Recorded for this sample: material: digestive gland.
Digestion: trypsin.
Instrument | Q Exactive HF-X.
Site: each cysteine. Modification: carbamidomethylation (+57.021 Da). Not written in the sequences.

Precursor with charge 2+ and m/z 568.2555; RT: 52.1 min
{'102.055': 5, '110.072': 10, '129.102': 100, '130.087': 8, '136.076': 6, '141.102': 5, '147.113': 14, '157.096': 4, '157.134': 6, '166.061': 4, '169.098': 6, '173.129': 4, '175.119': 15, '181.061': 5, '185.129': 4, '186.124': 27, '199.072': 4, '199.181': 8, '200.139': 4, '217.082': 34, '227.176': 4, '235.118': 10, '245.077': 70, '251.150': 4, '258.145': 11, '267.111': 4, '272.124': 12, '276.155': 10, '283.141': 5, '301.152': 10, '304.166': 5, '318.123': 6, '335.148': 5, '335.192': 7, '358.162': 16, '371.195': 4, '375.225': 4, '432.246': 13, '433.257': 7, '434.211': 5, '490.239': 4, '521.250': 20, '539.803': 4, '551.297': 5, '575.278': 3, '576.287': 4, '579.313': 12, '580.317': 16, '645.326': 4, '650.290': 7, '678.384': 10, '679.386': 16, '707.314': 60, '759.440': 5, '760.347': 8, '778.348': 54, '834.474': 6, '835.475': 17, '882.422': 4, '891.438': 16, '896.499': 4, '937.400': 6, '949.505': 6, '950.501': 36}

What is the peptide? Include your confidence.
DELAGESVCR
Certainty: 0.99

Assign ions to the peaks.
- Imm-E, 102.055
- y1, 175.119
- a2, 217.082
- b2, 245.077
- y2-NH3, 318.123
- y2, 335.148
- b3, 358.162
- int ELAG, 371.195
- y3, 434.211
- y4, 521.250
- y5, 650.290
- y6, 707.314
- y7-H2O, 760.347
- y7, 778.348
- y8, 891.438

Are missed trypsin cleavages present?
None were missed.